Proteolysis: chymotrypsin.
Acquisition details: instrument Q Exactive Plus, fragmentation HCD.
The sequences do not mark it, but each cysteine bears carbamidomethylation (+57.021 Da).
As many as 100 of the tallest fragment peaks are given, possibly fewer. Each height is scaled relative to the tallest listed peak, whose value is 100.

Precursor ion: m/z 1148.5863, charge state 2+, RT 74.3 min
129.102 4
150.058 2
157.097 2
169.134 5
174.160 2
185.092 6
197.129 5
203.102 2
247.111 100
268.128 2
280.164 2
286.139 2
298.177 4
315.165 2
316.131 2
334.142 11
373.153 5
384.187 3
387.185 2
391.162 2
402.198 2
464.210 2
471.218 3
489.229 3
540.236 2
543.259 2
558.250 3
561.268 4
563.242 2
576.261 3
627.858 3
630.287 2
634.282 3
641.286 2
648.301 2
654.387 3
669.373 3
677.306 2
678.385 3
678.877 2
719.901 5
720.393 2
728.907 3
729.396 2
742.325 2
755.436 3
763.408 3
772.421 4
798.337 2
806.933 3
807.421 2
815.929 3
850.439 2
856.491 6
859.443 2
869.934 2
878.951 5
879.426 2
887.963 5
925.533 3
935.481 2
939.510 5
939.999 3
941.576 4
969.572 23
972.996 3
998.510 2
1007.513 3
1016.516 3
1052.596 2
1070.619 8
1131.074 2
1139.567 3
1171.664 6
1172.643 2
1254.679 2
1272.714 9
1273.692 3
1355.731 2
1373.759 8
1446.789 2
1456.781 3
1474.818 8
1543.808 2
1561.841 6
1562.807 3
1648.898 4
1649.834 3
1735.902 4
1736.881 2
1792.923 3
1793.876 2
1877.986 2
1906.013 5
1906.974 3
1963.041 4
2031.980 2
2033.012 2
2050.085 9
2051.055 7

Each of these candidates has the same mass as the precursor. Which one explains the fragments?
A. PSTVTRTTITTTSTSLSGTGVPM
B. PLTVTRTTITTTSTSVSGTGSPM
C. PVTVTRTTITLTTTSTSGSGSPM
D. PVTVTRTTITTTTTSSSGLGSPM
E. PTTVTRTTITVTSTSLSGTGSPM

D - PVTVTRTTITTTTTSSSGLGSPM. Matched b and y ion counts: 10 for A, 10 for B, 14 for C, 23 for D and 9 for E.

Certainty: 0.99
Peak assignments: 150.06 y1; 157.10 internal SP-CO; 169.13 a2; 185.09 internal SP; 197.13 b2; 203.10 internal TT; 247.11 y2; 280.16 b3-H2O; 298.18 b3; 315.17 internal SGLG; 316.13 y3-H2O; 334.14 y3; 373.15 y4-H2O; 391.16 y4; 543.26 y6-H2O; 561.27 y6; 627.86 b12-H2O 2+; 630.29 y7-H2O; 648.30 y7; 654.39 b6; 678.39 b13-H2O 2+; 678.88 b13-NH3 2+; 728.91 b14-H2O 2+; 729.40 b14-NH3 2+; 755.44 b7; 772.42 b15-H2O 2+; 815.93 b16-H2O 2+; 856.49 b8; 859.44 b17-H2O 2+; 887.96 b18-H2O 2+; 941.58 a9; 969.57 b9; 1052.60 b10-H2O; 1070.62 b10; 1171.66 b11; 1272.71 b12; 1373.76 b13; 1456.78 b14-H2O; 1474.82 b14; 1561.84 b15; 1735.90 b17; 1792.92 b18; 1906.01 b19; 1963.04 b20; 2050.09 b21